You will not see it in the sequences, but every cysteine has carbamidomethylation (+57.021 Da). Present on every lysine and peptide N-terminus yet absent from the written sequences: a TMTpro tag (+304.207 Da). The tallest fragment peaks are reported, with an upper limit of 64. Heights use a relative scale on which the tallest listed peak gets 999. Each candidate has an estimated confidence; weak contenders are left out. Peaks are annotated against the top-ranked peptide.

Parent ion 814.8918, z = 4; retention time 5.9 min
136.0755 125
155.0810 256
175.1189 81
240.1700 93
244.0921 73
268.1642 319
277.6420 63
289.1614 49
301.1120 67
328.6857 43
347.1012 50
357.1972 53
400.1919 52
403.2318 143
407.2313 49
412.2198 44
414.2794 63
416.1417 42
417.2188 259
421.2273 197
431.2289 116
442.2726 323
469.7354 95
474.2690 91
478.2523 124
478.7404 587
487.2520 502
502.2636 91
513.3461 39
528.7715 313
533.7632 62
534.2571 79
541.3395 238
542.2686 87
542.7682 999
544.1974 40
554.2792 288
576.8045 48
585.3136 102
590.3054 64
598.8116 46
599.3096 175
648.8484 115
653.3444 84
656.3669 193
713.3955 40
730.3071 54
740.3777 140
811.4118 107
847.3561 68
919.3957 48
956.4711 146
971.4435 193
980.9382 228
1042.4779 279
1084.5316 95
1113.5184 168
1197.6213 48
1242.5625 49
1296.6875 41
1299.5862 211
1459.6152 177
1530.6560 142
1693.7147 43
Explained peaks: Imm-Y at 136.0755, int. PG at 155.0810, y1 at 175.1189, int. QD at 244.0921, int. PGL at 268.1642, y5²⁺ at 277.6420, y2 at 289.1614, int. N[Deamidated]GQ at 301.1120, b3²⁺ at 328.6857, int. CGE at 347.1012, b4²⁺ at 357.1972, y4-NH3 at 400.1919, b5-H2O²⁺ at 412.2198, a1 at 414.2794, int. N[Deamidated]GQD at 416.1417, y4 at 417.2188, b5²⁺ at 421.2273, int. PGLY at 431.2289, b1 at 442.2726, b6-H2O²⁺ at 469.7354, b6²⁺ at 478.7404, int. PGLYA at 502.2636, a2 at 513.3461, b7-H2O²⁺ at 533.7632, b7-NH3²⁺ at 534.2571, b2 at 541.3395, b7²⁺ at 542.7682, y5 at 554.2792, b8-H2O²⁺ at 590.3054, b8²⁺ at 599.3096, b9²⁺ at 648.8484, y6 at 653.3444, b3 at 656.3669, b4 at 713.3955, y14²⁺ at 730.3071, y7 at 740.3777, y8 at 811.4118, y16²⁺ at 847.3561, b6 at 956.4711, y9 at 971.4435, y19²⁺ at 980.9382, y10 at 1042.4779, b7 at 1084.5316, y11 at 1113.5184, b8 at 1197.6213, y12 at 1242.5625, b9 at 1296.6875, y13 at 1299.5862, y14 at 1459.6152, y15 at 1530.6560, y16 at 1693.7147
Proposed peptide: HVN[Deamidated]GQDQIVPGLYACGEAACASVHGANR
Match confidence: very high
Theoretical neutral mass: 3255.5474 Da; Explained intensity: 82%

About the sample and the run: Organism of origin: Homo sapiens. The sample: run type: fraction series; material: spinal cord tissue; extract: high-pH reversed-phase peptide fraction; fraction: 62. Protein digestion was performed with trypsin. Fragment spectra were generated by HCD and measured on Orbitrap Astral.